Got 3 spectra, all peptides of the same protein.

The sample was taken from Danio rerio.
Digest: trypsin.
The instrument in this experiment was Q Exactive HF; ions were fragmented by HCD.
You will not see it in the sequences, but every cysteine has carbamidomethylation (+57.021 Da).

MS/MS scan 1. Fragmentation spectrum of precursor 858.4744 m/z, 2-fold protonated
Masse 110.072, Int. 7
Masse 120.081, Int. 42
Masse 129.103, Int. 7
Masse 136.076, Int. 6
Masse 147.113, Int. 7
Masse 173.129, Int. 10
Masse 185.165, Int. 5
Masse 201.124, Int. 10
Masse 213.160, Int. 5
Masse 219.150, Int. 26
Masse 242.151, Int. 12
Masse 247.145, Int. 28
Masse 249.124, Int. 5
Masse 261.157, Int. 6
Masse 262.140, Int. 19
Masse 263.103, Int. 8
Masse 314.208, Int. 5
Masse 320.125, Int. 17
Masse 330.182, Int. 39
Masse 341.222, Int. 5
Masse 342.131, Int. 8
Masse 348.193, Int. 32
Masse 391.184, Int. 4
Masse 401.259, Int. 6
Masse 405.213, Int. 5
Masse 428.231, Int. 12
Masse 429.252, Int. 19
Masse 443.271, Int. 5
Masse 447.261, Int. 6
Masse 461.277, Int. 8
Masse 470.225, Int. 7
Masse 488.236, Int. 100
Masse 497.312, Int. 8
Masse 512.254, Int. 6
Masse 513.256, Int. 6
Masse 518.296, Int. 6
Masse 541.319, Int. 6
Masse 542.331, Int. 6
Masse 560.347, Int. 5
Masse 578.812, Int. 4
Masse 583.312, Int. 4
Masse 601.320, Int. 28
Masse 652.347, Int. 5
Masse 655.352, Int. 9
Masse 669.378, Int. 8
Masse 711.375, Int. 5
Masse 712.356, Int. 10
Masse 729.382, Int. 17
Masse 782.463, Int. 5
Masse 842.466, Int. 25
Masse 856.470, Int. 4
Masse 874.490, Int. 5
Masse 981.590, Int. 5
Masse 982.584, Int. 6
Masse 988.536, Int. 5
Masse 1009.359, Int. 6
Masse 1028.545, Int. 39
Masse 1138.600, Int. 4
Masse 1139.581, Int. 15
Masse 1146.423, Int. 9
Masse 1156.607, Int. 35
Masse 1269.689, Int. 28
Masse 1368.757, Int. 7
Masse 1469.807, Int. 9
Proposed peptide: VFTVLQWLQLPEDK
Confidence in the match: 99%
What each peak is:
147.113 → y1
262.140 → y2
391.184 → y3
488.236 → y4
601.320 → y5
729.382 → y6
842.466 → y7
1028.545 → y8
1156.607 → y9
578.812 → y9 2+
1269.689 → y10
1368.757 → y11
1469.807 → y12
247.145 → b2
348.193 → b3
447.261 → b4
560.347 → b5
874.490 → b7
129.103 → y1-H2O
470.225 → y4-H2O
583.312 → y5-H2O
711.375 → y6-H2O
712.356 → y6-NH3
1138.600 → y9-H2O
1139.581 → y9-NH3
330.182 → b3-H2O
429.252 → b4-H2O
542.331 → b5-H2O
856.470 → b7-H2O
219.150 → a2
173.129 → int. TV-CO
185.165 → int. VL-CO
201.124 → int. TV
213.160 → int. VL
242.151 → int. LQ
249.124 → int. FT
314.208 → int. TVL
341.222 → int. VLQ
342.131 → int. PED
428.231 → int. LQW
461.277 → int. FTVL
541.319 → int. LQWL
120.081 → Imm-F

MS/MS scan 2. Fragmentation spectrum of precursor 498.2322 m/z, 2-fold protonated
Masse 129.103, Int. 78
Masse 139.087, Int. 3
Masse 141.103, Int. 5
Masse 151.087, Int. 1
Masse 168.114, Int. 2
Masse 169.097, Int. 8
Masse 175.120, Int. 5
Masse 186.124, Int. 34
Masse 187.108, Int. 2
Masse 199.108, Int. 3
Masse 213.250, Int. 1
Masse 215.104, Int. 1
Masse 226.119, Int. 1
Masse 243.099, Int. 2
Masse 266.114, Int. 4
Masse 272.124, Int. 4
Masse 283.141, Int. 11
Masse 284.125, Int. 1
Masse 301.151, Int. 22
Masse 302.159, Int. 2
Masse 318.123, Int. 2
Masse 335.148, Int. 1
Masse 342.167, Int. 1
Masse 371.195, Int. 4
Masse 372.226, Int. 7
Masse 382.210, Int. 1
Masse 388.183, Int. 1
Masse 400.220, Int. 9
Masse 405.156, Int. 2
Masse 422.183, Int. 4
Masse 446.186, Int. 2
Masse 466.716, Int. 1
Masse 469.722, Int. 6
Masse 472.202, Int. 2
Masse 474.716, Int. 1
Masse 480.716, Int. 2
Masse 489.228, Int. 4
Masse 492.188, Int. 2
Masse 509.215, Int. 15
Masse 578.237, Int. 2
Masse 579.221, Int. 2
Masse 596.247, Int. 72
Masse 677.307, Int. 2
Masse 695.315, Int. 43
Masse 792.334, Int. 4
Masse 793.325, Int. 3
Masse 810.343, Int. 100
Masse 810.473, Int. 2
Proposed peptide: GKDVSSSCR
Confidence in the match: 99%
What each peak is:
175.120 → y1
335.148 → y2
422.183 → y3
509.215 → y4
596.247 → y5
695.315 → y6
810.343 → y7
469.722 → y8 2+
186.124 → b2
301.151 → b3
400.220 → b4
318.123 → y2-NH3
405.156 → y3-NH3
492.188 → y4-NH3
578.237 → y5-H2O
579.221 → y5-NH3
677.307 → y6-H2O
792.334 → y7-H2O
168.114 → b2-H2O
169.097 → b2-NH3
283.141 → b3-H2O
284.125 → b3-NH3
382.210 → b4-H2O
372.226 → a4
489.228 → prec-H2O 2+
187.108 → int. VS
215.104 → int. DV

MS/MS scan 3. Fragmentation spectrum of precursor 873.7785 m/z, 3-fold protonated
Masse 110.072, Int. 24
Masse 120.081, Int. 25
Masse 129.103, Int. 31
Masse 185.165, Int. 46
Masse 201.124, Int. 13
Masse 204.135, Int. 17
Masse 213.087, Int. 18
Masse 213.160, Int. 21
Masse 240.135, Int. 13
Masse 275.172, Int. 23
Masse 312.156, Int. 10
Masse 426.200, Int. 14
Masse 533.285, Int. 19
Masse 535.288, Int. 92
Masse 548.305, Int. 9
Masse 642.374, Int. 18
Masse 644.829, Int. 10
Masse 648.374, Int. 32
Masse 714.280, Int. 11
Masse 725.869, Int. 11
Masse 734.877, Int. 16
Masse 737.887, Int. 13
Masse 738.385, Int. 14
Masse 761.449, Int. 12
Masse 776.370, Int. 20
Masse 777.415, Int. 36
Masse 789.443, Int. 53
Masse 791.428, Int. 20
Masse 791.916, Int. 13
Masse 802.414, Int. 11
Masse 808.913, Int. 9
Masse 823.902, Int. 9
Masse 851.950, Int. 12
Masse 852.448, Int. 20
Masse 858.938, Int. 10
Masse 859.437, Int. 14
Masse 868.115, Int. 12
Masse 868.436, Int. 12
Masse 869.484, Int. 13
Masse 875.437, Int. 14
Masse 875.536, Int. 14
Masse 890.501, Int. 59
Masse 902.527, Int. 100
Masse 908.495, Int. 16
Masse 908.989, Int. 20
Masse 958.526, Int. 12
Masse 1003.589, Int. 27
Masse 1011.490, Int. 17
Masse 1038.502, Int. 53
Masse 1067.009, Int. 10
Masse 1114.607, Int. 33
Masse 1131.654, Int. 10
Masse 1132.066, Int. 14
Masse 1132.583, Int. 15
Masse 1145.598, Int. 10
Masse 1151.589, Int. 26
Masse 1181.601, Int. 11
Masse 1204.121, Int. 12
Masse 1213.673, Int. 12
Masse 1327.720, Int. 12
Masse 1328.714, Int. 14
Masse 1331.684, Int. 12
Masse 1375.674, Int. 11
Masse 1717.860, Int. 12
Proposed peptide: KEVLQDFIGDVSHLYVNEGPFGR
Confidence in the match: 99%
What each peak is:
533.285 → y5
776.370 → y7
875.437 → y8
1038.502 → y9
1151.589 → y10
644.829 → y11 2+
1375.674 → y12
737.887 → y13 2+
823.902 → y15 2+
1011.490 → y18 2+
1132.066 → y20 2+
1181.601 → y21 2+
1145.598 → b10
1331.684 → b12
734.877 → b13 2+
791.428 → b14 2+
1067.009 → y19-NH3 2+
240.135 → b2-H2O
725.869 → b13-H2O 2+
868.115 → prec-NH3 3+
110.072 → Imm-H
120.081 → Imm-F
738.385 → y13 2+ 13C

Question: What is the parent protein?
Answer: Venom phosphodiesterase CdcPDE (LOC100536156, A0AC58HZM9).

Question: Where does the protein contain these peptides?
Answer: GKDVSSSCR (42-50), VFTVLQWLQLPEDK (294-307), KEVLQDFIGDVSHLYVNEGPFGR (378-400).

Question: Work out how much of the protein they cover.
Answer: They cover 5% of the protein, 46 of its 857 residues.